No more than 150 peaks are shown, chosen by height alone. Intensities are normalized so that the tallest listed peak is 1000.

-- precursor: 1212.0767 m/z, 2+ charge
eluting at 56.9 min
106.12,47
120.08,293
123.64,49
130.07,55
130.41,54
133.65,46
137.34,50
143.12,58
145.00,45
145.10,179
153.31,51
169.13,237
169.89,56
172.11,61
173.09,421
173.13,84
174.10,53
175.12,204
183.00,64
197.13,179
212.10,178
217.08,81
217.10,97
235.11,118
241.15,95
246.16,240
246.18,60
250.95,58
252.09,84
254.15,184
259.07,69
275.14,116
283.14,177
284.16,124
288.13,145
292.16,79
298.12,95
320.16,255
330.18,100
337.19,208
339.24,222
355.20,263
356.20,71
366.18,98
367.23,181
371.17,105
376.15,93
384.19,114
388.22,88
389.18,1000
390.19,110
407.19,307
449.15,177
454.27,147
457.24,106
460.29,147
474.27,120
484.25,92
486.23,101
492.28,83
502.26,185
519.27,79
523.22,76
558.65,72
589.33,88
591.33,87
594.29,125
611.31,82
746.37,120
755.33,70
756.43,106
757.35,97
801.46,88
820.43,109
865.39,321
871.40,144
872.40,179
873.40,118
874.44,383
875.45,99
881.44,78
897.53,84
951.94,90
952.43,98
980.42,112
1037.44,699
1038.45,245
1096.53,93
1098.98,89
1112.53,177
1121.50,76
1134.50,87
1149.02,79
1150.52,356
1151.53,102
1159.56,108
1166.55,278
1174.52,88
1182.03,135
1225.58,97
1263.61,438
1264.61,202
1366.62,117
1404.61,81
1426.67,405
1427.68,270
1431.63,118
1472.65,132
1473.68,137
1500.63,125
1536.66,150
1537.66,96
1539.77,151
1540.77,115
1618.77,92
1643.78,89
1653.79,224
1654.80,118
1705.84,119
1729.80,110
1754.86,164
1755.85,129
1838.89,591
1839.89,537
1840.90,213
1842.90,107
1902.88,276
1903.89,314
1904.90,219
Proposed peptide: EWAPNATNIYLIGDFNNWER 50% or EWAPNATNLYLIGDFNNWER 50%
The sequence fits with Ile and with Leu.
Ions assigned for the first candidate: 175.12 y1+ | 865.39 y6+ | 980.42 y7+ | 1037.44 y8+ | 1150.52 y9+ | 1263.61 y10+ | 1426.67 y11+ | 1539.77 y12+ | 1653.79 y13+ | 1754.86 y14+ | 1705.84 b15+ | 298.12 b2-H2O+ | 288.13 a2+ | 283.14 internal-APN | 384.19 internal-PNAT | 611.31 internal-PNATNI | 120.08 immonium F | 1038.45 y8+ iso1 | 1151.53 y9+ iso1 | 1264.61 y10+ iso1 | 1427.68 y11+ iso1 | 1540.77 y12+ iso1 | 1654.80 y13+ iso1 | 1755.85 y14+ iso1

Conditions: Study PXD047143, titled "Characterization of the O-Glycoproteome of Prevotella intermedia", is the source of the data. Organism(s): Prevotella intermedia ATCC 25611 = DSM 20706. Experimental condition: strain: ATCC 25611. Proteins were subjected to digestion with trypsin. The instrument used was Orbitrap Fusion Lumos.